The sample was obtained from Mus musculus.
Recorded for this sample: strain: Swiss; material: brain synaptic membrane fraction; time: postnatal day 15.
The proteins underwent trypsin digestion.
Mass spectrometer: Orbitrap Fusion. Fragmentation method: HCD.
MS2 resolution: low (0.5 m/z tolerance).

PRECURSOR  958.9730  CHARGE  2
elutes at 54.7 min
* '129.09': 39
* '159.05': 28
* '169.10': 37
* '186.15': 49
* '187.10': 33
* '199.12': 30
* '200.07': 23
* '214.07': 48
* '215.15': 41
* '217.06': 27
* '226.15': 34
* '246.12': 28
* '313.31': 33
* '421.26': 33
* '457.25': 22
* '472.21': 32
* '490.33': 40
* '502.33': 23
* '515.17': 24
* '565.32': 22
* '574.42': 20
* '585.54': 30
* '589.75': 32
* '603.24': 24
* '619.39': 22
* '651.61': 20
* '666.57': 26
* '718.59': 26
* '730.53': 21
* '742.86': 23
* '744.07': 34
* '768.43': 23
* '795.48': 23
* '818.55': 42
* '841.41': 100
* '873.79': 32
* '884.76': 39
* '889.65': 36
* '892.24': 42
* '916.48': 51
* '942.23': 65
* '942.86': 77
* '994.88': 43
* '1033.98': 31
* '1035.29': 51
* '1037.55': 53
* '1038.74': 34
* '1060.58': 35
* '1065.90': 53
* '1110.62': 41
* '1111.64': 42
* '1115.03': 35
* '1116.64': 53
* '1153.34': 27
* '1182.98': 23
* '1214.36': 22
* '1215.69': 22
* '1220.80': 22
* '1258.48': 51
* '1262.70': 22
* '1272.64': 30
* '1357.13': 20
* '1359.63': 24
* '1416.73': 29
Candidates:
* NVVSTGSGVAEPSLEPSMR (confidence 0.99)
Molecular formula: C79H133N23O30S
Calculated monoisotopic mass: 1915.9309 Da
Precursor error: +0.3 ppm
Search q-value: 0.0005
Observed mass: 1915.931 Da
Matched peaks:
* '129.09': 39 unknown
* '159.05': 28 unknown
* '169.10': 37 unknown
* '186.15': 49 a_2
* '187.10': 33 unknown
* '199.12': 30 unknown
* '200.07': 23 unknown
* '214.07': 48 b_2
* '215.15': 41 unknown
* '217.06': 27 unknown
* '226.15': 34 unknown
* '246.12': 28 unknown
* '313.31': 33 b_3
* '421.26': 33 unknown
* '457.25': 22 unknown
* '472.21': 32 unknown
* '490.33': 40 y_4
* '502.33': 23 unknown
* '515.17': 24 unknown
* '565.32': 22 unknown
* '574.42': 20 unknown
* '585.54': 30 unknown
* '589.75': 32 unknown
* '603.24': 24 unknown
* '619.39': 22 y_5
* '651.61': 20 unknown
* '666.57': 26 unknown
* '718.59': 26 unknown
* '730.53': 21 unknown
* '742.86': 23 unknown
* '744.07': 34 unknown
* '768.43': 23 unknown
* '795.48': 23 unknown
* '818.55': 42 unknown
* '841.41': 100 unknown
* '873.79': 32 unknown
* '884.76': 39 unknown
* '889.65': 36 unknown
* '892.24': 42 unknown
* '916.48': 51 y_8
* '942.23': 65 unknown
* '942.86': 77 unknown
* '994.88': 43 unknown
* '1033.98': 31 unknown
* '1035.29': 51 unknown
* '1037.55': 53 unknown
* '1038.74': 34 unknown
* '1060.58': 35 unknown
* '1065.90': 53 unknown
* '1110.62': 41 unknown
* '1111.64': 42 unknown
* '1115.03': 35 unknown
* '1116.64': 53 y_10
* '1153.34': 27 unknown
* '1182.98': 23 unknown
* '1214.36': 22 unknown
* '1215.69': 22 y_11
* '1220.80': 22 unknown
* '1258.48': 51 unknown
* '1262.70': 22 unknown
* '1272.64': 30 y_12
* '1357.13': 20 unknown
* '1359.63': 24 y_13
* '1416.73': 29 y_14